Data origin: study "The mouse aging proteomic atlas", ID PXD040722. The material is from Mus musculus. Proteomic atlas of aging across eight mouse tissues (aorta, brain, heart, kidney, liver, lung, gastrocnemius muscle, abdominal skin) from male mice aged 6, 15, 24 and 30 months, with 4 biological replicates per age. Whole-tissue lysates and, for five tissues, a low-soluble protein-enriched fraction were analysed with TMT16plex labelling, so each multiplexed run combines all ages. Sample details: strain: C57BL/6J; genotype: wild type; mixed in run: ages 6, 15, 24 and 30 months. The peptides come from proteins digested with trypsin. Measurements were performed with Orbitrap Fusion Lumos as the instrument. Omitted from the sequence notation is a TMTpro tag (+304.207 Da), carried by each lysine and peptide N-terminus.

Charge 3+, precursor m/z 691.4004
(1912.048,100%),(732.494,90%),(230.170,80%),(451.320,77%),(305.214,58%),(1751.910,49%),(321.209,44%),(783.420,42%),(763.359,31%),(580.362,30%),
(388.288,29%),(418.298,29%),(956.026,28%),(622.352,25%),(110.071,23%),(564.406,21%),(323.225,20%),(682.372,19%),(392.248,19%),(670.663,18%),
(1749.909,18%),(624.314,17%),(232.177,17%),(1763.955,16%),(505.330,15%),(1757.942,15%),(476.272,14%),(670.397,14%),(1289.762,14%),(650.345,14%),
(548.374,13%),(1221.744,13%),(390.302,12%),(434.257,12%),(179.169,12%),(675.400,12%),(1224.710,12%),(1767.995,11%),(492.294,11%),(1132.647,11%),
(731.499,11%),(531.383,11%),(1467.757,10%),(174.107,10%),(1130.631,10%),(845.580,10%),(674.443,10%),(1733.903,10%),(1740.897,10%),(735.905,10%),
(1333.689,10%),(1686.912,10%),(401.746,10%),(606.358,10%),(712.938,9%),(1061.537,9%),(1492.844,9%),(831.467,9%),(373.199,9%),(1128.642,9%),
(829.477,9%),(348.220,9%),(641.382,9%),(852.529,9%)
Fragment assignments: 451.32 = y1+ +K, 580.36 = y2+ +E, 1289.76 = y5+ +SW(+3.99)K, 392.25 = b1+ +S, 505.33 = b2+ +L, 783.42 = b4+ +YD, 305.21 = tag ion
Candidate: SLYDSW(+3.99)KEK - 90%
PTMs: oxidation to kynurenine on W6
Formula: C76[13C]21H153N15[15N]6O27
Bond coverage: 5 of 8
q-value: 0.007
Source protein: Glutamate carboxypeptidase 2 (Folh1, O35409)